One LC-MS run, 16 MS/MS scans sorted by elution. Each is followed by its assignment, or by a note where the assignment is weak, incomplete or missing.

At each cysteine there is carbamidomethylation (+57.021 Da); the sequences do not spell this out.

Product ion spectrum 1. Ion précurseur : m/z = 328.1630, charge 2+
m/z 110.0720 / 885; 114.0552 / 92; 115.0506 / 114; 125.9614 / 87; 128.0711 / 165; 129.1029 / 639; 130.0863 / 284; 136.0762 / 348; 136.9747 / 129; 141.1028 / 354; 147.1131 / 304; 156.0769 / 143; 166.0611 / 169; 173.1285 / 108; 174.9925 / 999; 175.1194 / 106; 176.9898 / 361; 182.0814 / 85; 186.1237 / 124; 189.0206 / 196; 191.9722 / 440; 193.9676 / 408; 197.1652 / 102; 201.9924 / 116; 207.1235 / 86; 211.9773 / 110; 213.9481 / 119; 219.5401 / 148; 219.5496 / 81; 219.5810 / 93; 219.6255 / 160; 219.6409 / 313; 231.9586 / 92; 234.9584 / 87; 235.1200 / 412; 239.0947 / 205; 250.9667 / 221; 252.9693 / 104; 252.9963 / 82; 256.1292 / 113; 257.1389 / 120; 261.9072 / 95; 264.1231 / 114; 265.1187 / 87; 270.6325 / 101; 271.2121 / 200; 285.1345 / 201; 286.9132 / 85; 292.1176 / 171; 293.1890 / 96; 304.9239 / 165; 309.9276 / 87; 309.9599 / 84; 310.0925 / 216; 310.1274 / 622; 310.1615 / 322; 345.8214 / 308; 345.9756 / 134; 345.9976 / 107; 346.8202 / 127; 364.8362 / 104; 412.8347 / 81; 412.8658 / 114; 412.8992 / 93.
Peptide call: none found
Precursor neutral mass: 654.311 Da

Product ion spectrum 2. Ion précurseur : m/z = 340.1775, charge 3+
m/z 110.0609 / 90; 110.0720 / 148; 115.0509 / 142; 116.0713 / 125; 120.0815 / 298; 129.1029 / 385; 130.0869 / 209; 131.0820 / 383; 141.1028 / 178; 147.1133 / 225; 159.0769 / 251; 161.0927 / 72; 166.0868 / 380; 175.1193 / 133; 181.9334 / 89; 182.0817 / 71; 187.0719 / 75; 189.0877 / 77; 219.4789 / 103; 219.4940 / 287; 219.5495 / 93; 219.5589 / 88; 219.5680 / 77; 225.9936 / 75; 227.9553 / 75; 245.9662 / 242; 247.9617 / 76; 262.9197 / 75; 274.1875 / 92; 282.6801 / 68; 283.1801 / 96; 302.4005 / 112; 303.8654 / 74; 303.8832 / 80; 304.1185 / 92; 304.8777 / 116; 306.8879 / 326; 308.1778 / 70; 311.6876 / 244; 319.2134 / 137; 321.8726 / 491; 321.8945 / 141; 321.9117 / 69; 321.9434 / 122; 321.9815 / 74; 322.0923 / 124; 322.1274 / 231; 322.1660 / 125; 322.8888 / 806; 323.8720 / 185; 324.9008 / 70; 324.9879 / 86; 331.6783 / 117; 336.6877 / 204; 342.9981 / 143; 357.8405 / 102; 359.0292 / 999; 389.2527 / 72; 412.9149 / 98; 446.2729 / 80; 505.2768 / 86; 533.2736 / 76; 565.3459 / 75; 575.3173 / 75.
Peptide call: SATSPEGK[+114.0429]K, probability 90%
Modifications: a diglycine remnant of ubiquitin on K8
Molecular formula: C41H71N13O17
Mass error: +1.6 ppm
Cleavages seen: 6 of 8
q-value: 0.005
Protein match: Elongation factor 2 (EEF2, P13639)
Precursor neutral mass: 1017.511 Da
Stretches of unproven order: S1-A2, T3-S4
Assigned peaks:
147.1133	y1
389.2527	y2
446.2729	y3
575.3173	y4
336.6877	y5++
159.0769	b2
129.1029	y1-H2O
130.0869	y1-NH3
131.0820	a2

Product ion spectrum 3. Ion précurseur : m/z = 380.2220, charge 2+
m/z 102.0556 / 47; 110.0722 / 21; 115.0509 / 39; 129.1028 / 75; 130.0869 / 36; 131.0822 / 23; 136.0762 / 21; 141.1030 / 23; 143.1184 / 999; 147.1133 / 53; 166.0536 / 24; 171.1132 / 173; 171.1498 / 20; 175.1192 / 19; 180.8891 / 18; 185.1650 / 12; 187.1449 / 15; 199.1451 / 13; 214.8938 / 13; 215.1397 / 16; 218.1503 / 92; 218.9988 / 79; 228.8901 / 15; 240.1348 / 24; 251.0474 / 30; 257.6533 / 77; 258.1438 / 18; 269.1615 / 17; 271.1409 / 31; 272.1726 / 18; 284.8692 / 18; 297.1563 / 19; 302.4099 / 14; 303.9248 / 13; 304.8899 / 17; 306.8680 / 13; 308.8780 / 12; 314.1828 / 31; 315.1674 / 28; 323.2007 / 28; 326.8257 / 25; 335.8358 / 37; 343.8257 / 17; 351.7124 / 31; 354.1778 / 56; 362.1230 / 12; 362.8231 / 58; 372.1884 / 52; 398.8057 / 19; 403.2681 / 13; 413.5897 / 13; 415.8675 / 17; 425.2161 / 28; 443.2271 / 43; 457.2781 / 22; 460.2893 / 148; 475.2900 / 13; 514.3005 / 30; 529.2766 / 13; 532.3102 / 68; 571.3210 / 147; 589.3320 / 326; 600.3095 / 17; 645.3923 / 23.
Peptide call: no peptide assigned
Precursor neutral mass: 758.429 Da

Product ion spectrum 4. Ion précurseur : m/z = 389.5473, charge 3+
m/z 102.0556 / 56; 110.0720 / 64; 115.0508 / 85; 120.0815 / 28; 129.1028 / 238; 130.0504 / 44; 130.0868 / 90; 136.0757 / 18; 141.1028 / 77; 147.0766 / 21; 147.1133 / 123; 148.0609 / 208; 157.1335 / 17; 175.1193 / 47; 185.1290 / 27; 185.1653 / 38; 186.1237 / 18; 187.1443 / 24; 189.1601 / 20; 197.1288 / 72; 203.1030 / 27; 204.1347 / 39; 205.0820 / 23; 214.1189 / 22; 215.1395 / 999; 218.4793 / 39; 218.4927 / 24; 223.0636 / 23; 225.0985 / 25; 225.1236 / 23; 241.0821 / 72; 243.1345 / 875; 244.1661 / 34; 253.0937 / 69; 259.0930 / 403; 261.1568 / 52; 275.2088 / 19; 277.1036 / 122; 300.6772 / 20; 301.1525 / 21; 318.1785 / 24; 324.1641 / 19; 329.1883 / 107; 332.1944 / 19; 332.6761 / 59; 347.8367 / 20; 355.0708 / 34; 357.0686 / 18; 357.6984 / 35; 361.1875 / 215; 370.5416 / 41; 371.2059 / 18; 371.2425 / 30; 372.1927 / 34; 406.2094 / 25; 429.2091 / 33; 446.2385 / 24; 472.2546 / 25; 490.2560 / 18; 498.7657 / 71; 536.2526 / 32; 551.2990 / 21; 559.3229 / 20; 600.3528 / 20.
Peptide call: IK[+114.0429]DHIQNGK, probability 90%
Modifications: a diglycine remnant of ubiquitin on K2
Molecular formula: C49H83N17O16
Mass error: -0.3 ppm
Cleavages seen: 6 of 8
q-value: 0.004
Protein match: Nucleolar RNA helicase 2 (DDX21, Q9NR30)
Precursor neutral mass: 1165.620 Da
Stretches of unproven order: I1-K2, D3-H4
Assigned peaks:
147.1133	y1
204.1347	y2
318.1785	y3
446.2385	y4
559.3229	y5
406.2094	y7++
129.1028	y1-H2O
130.0868	y1-NH3
186.1237	y2-H2O
301.1525	y3-NH3
429.2091	y4-NH3
110.0720	H immonium

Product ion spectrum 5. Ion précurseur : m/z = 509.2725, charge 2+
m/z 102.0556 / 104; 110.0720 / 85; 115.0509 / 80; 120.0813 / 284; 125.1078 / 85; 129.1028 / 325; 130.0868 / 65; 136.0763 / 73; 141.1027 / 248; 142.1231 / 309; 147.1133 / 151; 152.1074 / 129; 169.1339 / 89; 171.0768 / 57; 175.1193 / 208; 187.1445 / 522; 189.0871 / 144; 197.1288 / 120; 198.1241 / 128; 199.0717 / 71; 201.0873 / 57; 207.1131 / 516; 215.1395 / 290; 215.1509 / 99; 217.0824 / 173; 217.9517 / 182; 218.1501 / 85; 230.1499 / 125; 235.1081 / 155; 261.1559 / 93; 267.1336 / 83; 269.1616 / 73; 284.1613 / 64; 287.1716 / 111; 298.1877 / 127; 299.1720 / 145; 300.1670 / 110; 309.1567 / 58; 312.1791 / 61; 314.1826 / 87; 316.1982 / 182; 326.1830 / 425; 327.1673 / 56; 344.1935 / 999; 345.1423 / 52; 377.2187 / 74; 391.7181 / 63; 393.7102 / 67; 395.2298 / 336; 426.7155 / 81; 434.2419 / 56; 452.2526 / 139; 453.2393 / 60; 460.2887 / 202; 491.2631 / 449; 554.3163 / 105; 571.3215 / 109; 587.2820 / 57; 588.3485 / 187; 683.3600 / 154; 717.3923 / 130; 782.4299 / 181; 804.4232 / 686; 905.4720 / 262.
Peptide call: not identified
Precursor neutral mass: 1016.530 Da

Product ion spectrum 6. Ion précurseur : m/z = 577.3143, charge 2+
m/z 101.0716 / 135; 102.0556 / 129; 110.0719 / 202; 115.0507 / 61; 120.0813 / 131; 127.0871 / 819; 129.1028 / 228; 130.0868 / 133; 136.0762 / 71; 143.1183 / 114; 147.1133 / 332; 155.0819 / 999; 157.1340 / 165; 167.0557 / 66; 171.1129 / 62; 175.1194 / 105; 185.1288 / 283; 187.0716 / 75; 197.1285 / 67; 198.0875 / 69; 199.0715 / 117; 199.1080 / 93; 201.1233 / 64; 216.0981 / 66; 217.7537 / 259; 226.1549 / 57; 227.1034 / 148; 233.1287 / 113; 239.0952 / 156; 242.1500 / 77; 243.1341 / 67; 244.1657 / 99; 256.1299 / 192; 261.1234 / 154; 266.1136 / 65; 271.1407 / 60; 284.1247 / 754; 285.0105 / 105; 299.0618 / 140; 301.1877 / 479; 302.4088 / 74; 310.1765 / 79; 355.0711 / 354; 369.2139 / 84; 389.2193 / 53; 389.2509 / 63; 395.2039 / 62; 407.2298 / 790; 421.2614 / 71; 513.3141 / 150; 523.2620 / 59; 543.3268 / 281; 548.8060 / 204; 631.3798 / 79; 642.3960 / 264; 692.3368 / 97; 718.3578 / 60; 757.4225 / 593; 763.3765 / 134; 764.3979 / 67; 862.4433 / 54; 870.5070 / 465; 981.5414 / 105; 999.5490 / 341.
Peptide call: GPELDVK[+114.0429]GPK, probability 99%
Modifications: a diglycine remnant of ubiquitin on K7
Molecular formula: C50H84N14O17
Mass error: +0.1 ppm
Cleavages seen: 9 of 9
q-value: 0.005
Protein match: Neuroblast differentiation-associated protein AHNAK (AHNAK, Q09666)
Precursor neutral mass: 1152.614 Da
Stretches of unproven order: none
Assigned peaks:
147.1133	y1
244.1657	y2
301.1877	y3
543.3268	y4
642.3960	y5
757.4225	y6
870.5070	y7
999.5490	y8
548.8060	y9++
155.0819	b2
284.1247	b3
129.1028	y1-H2O
130.0868	y1-NH3
226.1549	y2-H2O
981.5414	y8-H2O
266.1136	b3-H2O
127.0871	a2
256.1299	a3
199.1080	int(PE-CO)
227.1034	int(PE)
243.1341	int(EL)
102.0556	E immonium

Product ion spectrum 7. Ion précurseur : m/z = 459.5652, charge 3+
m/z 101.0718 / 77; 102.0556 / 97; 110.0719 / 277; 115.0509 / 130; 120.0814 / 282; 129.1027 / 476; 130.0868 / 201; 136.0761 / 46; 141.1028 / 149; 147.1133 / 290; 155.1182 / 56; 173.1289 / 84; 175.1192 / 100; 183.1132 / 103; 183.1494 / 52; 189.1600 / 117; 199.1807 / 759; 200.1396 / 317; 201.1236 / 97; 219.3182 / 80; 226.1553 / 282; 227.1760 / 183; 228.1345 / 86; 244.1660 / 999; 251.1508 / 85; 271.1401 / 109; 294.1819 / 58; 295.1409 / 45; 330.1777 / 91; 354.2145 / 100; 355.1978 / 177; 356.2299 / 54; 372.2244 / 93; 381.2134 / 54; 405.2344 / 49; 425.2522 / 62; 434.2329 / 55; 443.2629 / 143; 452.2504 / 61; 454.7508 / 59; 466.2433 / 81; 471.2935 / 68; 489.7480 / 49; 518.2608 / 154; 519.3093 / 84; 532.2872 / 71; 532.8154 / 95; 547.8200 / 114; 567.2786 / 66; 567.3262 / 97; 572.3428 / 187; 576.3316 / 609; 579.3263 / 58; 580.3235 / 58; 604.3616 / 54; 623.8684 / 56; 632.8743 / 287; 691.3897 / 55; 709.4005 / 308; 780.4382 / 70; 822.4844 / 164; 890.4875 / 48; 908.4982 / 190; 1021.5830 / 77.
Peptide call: NINPEK[+114.0429]DASFK, probability 98%
Modifications: a diglycine remnant of ubiquitin on K6
Molecular formula: C59H93N17O21
Mass error: +0.4 ppm
Cleavages seen: 7 of 10
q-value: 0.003
Protein match: ELMO domain-containing protein 2 (ELMOD2, Q8IZ81)
Precursor neutral mass: 1375.674 Da
Stretches of unproven order: N1-I2, P4-K6
Assigned peaks:
147.1133	y1
294.1819	y2
381.2134	y3
452.2504	y4
567.2786	y5
518.2608	y8++
228.1345	b2
129.1027	y1-H2O
130.0868	y1-NH3
200.1396	a2
102.0556	E immonium
120.0814	F immonium

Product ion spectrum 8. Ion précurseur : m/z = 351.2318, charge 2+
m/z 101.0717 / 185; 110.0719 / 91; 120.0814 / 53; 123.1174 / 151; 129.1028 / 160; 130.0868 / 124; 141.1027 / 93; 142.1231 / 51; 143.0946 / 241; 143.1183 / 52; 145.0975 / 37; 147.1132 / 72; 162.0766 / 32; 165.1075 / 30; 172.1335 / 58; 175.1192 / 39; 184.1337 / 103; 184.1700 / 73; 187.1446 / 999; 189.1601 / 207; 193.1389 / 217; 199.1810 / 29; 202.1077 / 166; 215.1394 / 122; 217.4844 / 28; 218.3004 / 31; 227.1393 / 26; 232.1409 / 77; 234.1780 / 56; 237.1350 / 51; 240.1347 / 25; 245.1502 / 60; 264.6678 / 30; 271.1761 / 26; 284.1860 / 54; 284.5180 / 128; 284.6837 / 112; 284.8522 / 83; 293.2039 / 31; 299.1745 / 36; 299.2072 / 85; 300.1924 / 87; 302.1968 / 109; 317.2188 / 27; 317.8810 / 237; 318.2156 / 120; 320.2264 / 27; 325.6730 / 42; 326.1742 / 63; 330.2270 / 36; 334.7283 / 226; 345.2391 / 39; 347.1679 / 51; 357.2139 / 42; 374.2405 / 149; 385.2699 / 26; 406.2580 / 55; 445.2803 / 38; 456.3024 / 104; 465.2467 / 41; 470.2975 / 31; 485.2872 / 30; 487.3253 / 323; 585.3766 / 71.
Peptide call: not identified
Precursor neutral mass: 700.449 Da

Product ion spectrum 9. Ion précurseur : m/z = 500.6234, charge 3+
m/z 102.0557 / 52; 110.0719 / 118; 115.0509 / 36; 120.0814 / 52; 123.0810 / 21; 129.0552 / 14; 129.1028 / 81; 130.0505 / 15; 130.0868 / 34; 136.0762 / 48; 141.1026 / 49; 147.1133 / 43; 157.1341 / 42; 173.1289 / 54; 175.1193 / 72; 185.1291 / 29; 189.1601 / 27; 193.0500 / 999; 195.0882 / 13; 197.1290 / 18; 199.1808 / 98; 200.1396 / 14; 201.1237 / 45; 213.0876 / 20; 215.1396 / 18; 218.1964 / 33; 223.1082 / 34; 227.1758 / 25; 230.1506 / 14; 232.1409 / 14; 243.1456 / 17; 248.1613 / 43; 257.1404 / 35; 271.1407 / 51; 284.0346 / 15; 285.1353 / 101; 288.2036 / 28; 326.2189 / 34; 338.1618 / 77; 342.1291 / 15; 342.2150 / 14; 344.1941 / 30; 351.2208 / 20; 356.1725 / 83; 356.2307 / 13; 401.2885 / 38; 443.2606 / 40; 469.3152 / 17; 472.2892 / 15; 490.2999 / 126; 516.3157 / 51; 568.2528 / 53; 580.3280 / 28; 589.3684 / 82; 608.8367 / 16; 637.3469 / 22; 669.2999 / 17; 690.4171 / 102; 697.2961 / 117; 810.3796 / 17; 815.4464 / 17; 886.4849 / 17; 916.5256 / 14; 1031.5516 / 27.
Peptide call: unassigned
Precursor neutral mass: 1498.848 Da

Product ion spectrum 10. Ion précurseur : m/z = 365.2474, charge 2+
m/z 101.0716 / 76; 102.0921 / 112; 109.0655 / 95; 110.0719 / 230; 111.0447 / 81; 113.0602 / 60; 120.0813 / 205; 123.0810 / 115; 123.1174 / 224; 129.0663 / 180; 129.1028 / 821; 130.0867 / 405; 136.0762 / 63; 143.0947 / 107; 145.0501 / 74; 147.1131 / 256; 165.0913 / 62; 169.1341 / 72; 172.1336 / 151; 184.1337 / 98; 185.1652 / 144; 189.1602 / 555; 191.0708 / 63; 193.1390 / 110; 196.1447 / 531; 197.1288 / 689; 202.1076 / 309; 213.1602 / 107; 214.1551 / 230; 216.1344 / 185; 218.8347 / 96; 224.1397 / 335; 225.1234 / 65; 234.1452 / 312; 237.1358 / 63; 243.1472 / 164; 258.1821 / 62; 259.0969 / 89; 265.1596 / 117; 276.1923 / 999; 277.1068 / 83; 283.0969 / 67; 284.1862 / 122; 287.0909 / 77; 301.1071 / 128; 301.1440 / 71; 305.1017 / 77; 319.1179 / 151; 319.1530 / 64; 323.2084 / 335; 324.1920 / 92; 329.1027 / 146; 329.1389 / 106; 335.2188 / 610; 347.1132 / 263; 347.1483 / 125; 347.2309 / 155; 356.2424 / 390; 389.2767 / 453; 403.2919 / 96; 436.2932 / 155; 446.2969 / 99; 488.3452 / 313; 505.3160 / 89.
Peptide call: unknown
Precursor neutral mass: 728.480 Da

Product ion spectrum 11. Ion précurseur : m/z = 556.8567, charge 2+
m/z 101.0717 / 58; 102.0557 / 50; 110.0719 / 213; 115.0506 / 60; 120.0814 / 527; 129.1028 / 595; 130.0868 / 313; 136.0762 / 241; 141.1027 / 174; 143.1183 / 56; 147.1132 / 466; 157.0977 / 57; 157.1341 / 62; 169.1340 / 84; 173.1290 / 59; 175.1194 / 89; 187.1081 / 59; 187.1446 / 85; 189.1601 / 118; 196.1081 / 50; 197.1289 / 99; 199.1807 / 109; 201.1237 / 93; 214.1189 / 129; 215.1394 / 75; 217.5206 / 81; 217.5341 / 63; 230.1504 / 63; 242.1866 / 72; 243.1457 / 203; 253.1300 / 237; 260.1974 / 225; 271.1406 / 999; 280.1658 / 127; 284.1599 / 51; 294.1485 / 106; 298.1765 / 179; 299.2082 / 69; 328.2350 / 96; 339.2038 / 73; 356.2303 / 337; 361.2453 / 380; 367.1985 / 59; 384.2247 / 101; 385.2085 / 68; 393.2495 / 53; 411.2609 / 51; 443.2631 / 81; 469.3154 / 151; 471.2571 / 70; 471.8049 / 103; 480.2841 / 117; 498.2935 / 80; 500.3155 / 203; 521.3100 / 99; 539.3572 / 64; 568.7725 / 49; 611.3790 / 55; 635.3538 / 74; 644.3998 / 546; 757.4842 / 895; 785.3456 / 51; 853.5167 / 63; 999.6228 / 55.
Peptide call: LK[+114.0429]ISPVTLK, probability 90%
Modifications: a diglycine remnant of ubiquitin on K2
Molecular formula: C51H93N13O14
Mass error: +2.1 ppm
Cleavages seen: 6 of 8
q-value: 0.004
Protein match: Terminal nucleotidyltransferase 5C (TENT5C, Q5VWP2)
Precursor neutral mass: 1111.699 Da
Stretches of unproven order: S4-V6
Assigned peaks:
147.1132	y1
260.1974	y2
361.2453	y3
644.3998	y6
757.4842	y7
999.6228	y8
500.3155	y8++
356.2303	b2
469.3154	b3
853.5167	b7
129.1028	y1-H2O
130.0868	y1-NH3
242.1866	y2-H2O
539.3572	y5-H2O
339.2038	b2-NH3
328.2350	a2
280.1658	int(ISP-H2O)
284.1599	int(SPV)
298.1765	int(ISP)
385.2085	int(SPVT)
411.2609	int(PVTL)
443.2631	int(K[+114.0429]IS)

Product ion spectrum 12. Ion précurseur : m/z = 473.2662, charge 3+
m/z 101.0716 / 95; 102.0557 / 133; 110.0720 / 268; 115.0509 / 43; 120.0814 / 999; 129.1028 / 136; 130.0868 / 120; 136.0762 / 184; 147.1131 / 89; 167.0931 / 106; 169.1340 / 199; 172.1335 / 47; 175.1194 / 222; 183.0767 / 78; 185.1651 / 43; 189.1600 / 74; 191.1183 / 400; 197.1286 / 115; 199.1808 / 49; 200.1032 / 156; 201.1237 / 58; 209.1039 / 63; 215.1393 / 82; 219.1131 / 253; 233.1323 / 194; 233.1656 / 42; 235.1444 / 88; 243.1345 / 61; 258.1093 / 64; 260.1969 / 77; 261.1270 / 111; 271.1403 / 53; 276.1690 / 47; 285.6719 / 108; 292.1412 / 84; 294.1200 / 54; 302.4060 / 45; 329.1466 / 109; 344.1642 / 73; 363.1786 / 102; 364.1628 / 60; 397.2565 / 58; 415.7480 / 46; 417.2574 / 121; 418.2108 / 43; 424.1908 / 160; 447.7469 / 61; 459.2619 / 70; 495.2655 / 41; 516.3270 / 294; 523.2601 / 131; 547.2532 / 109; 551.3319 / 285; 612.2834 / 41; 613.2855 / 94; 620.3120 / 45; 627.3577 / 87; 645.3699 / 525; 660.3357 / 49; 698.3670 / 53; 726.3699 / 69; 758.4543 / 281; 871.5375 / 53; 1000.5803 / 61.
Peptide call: FAAQELIEVK[+114.0429]R, probability 99%
Modifications: a diglycine remnant of ubiquitin on K10
Molecular formula: C63H104N18O19
Mass error: +3.0 ppm
Cleavages seen: 8 of 10
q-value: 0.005
Protein match: N(6)-adenosine-methyltransferase catalytic subunit METTL3 (METTL3, Q86U44)
Precursor neutral mass: 1416.777 Da
Stretches of unproven order: F1-A2, A3-Q4
Assigned peaks:
175.1194	y1
417.2574	y2
516.3270	y3
645.3699	y4
758.4543	y5
871.5375	y6
1000.5803	y7
219.1131	b2
418.2108	b4
547.2532	b5
660.3357	b6
627.3577	y4-H2O
191.1183	a2
200.1032	int(AQ)
215.1393	int(EL-CO)
243.1345	int(EL)
258.1093	int(QE)
271.1403	int(AAQ)
329.1466	int(AQE)
101.0716	Q immonium
102.0557	E immonium
120.0814	F immonium

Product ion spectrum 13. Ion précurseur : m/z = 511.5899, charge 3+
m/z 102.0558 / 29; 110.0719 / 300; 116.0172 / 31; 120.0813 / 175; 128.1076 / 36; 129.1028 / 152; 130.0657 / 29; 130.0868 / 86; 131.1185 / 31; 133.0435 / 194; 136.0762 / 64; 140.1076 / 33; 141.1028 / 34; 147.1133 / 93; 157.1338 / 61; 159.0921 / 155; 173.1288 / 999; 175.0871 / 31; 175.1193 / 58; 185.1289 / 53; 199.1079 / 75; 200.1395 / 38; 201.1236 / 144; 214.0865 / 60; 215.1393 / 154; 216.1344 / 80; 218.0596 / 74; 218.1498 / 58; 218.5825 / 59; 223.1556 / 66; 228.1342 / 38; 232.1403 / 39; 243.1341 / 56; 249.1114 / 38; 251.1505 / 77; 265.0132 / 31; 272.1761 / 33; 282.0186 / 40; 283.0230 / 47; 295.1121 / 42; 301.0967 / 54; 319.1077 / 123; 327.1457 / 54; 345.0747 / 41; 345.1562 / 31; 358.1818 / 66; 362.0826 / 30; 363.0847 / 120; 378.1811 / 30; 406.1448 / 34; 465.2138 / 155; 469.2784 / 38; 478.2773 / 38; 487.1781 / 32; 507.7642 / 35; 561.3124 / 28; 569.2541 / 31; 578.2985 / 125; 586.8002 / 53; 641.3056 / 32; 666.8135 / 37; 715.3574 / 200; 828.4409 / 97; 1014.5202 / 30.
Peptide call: unidentified
Precursor neutral mass: 1531.748 Da

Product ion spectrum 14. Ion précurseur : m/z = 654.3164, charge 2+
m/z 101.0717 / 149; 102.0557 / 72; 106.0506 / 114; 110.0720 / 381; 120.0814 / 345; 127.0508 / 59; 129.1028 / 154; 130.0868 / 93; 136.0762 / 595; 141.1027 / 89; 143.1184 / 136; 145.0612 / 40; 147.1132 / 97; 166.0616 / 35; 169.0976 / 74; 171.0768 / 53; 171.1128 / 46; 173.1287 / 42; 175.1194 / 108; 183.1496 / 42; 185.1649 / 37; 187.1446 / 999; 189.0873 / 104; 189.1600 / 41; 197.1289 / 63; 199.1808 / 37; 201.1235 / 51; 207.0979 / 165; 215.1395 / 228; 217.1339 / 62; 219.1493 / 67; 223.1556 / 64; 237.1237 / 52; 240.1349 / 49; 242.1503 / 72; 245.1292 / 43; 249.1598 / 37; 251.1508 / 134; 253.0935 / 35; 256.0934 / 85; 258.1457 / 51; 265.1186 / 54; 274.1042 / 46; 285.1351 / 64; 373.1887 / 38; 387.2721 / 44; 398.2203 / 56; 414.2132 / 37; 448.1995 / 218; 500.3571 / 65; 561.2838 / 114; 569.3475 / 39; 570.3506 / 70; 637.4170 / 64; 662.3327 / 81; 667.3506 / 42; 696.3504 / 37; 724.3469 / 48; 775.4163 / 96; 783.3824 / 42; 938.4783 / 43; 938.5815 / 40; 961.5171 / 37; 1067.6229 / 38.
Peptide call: TLYFHIYYTS, probability 85%; else something unlisted, probability 15%
Modifications: none
Molecular formula: C65H86N12O17
Mass error: -3.9 ppm
Cleavages seen: 6 of 9
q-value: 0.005
Protein match: Protein TMED8 (TMED8, Q6PL24)
Precursor neutral mass: 1306.618 Da
Stretches of unproven order: T1-L2, Y3-H5
Assigned peaks:
106.0506	y1
207.0979	y2
215.1395	b2
662.3327	b5
775.4163	b6
938.4783	b7
189.0873	y2-H2O
197.1289	b2-H2O
187.1446	a2
223.1556	int(HI-CO)
237.1237	int(YT-CO)
251.1508	int(HI)
265.1186	int(YT)
285.1351	int(FH)
398.2203	int(FHI)
414.2132	int(HIY)
448.1995	int(YFH)
561.2838	int(LYFH)
110.0720	H immonium
120.0814	F immonium
136.0762	Y immonium

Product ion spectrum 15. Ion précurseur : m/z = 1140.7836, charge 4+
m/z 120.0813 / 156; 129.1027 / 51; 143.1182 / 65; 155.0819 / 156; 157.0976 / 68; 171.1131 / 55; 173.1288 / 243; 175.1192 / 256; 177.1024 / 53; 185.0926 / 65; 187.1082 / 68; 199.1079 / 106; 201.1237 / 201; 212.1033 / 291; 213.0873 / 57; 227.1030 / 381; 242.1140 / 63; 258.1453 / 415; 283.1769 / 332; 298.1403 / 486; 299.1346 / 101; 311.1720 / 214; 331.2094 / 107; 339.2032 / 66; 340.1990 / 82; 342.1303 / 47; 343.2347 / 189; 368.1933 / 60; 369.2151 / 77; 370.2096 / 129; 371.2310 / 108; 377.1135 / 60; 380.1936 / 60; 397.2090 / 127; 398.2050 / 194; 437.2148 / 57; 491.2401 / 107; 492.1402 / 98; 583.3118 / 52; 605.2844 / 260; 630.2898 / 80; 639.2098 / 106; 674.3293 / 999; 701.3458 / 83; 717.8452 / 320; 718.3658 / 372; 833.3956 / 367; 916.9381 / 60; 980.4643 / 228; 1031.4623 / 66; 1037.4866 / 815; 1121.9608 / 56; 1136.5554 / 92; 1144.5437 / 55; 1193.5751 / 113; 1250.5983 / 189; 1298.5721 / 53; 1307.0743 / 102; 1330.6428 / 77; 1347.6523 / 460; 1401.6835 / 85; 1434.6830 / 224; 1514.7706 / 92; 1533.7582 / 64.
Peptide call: unidentified
Precursor neutral mass: 4559.105 Da

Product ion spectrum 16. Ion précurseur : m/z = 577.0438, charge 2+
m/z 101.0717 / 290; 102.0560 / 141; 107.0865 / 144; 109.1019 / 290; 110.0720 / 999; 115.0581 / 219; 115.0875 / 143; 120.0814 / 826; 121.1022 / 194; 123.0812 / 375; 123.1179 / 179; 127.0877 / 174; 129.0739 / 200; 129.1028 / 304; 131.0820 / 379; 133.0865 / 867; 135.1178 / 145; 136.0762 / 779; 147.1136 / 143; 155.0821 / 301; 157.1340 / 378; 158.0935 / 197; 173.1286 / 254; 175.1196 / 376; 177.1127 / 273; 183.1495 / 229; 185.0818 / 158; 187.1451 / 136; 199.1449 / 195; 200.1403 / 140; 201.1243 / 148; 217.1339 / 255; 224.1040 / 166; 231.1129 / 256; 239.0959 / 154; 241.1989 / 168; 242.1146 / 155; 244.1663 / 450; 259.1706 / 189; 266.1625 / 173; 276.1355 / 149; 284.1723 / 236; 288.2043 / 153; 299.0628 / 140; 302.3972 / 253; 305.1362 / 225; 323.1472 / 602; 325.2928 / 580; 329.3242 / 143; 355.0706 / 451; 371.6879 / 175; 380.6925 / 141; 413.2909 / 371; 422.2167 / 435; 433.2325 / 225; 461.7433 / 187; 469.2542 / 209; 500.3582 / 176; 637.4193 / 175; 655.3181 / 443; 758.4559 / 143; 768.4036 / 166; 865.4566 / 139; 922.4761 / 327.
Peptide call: no reliable match
Precursor neutral mass: 1152.073 Da

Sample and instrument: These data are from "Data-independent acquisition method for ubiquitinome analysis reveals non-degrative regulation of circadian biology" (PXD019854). The sample under study is from Homo sapiens. Digestion: trypsin. Run on Q Exactive, fragmented with HCD.